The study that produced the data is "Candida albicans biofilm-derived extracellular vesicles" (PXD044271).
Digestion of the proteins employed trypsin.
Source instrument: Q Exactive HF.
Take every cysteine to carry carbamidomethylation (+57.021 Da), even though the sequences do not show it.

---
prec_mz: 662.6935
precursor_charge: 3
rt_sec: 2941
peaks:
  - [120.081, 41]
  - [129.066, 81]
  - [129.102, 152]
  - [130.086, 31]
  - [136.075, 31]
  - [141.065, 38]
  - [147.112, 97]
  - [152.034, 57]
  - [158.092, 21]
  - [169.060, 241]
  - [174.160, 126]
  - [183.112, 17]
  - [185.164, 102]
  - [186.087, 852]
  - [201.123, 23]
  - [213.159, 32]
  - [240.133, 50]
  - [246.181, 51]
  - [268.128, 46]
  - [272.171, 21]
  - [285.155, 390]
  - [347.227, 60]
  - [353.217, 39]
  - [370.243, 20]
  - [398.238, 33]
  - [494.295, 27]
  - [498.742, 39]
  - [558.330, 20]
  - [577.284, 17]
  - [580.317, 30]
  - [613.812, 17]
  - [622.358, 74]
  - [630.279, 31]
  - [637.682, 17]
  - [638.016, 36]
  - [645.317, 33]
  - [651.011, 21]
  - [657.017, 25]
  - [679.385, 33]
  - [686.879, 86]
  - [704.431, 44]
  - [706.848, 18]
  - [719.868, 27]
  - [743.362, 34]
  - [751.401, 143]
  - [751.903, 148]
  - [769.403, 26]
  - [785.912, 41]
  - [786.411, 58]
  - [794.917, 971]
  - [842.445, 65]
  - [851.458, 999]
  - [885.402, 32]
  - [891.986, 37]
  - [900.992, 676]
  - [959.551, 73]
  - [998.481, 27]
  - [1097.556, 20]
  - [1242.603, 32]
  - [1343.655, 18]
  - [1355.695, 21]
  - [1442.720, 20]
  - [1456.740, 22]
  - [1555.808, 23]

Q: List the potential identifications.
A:
1) GQVISEEQRPGTPLFTVK - 0.99

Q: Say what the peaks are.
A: 147.112 is y1 +K; 246.181 is y2 +V; 347.227 is y3 +T; 494.295 is y4 +F; 704.431 is y6 +PL; 959.551 is y9 +PGT; 558.330 is y10^2 +R; 622.358 is y11^2 +Q; 686.879 is y12^2 +E; 751.401 is y13^2 +E; 794.917 is y14^2 +S; 851.458 is y15^2 +I; 900.992 is y16^2 +V; 186.087 is b2 +GQ; 285.155 is b3 +V; 398.238 is b4 +I; 129.102 is y1-H2O; 130.086 is y1-NH3; 785.912 is y14-H2O^2; 842.445 is y15-H2O^2; 891.986 is y16-H2O^2; 169.060 is b2-NH3; 268.128 is b3-NH3; 158.092 is a2; 370.243 is a4; 657.017 is precursor-NH3^3; 183.112 is int IS-H2O; 185.164 is int VI-CO; 201.123 is int IS; 213.159 is int VI; 120.081 is Imm-F; 751.903 is y13^2 isotope; 786.411 is y14-H2O^2 isotope

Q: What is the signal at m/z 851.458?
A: m/z: 851.458 | Ion: y15^2 | Description: the last 15 residues (ISEEQRPGTPLFTVK), charge 2+

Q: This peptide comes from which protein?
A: Elongation factor 2 (EFT2, Q5A0M4), residues 752 to 769.

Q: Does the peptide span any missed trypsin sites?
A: Missed sites: 0.

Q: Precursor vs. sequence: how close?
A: The calculated value is m/z 662.6933, and the resulting error is +0.2 ppm.